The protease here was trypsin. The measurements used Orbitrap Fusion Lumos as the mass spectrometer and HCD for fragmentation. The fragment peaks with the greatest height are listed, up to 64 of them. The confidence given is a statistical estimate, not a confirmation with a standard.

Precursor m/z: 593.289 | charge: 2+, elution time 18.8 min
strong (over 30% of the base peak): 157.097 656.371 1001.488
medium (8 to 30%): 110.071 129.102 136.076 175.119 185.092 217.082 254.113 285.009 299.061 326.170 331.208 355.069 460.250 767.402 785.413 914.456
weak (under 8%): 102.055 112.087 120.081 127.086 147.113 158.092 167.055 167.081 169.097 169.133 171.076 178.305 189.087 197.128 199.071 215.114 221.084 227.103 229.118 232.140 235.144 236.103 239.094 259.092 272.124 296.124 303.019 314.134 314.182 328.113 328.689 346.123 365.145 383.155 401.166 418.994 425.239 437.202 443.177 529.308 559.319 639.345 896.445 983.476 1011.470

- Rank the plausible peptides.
  SPSEEPVEVGR (confident)

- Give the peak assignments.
  * 175.12 = y1
* 232.14 = y2
* 331.21 = y3
* 460.25 = y4
* 559.32 = y5
* 656.37 = y6
* 328.69 = y6²⁺
* 785.41 = y7
* 914.46 = y8
* 1001.49 = y9
* 185.09 = b2
* 272.12 = b3
* 401.17 = b4
* 1011.47 = b10
* 158.09 = y1-NH3
* 215.11 = y2-NH3
* 314.18 = y3-NH3
* 639.35 = y6-NH3
* 767.40 = y7-H2O
* 896.45 = y8-H2O
* 983.48 = y9-H2O
* 167.08 = b2-H2O
* 254.11 = b3-H2O
* 383.16 = b4-H2O
* 157.10 = a2
* 169.13 = internal-PV-CO
* 189.09 = internal-SE-CO
* 197.13 = internal-PV
* 199.07 = internal-SE-H2O
* 217.08 = internal-SE
* 227.10 = internal-EP
* 229.12 = internal-VE
* 259.09 = internal-EE
* 296.12 = internal-PSE-H2O
* 314.13 = internal-PSE
* 326.17 = internal-EPV
* 328.11 = internal-SEE-H2O
* 346.12 = internal-SEE
* 425.24 = internal-PVEV
* 443.18 = internal-PSEE
* 102.06 = Imm-E
* 112.09 = Imm-R-NH3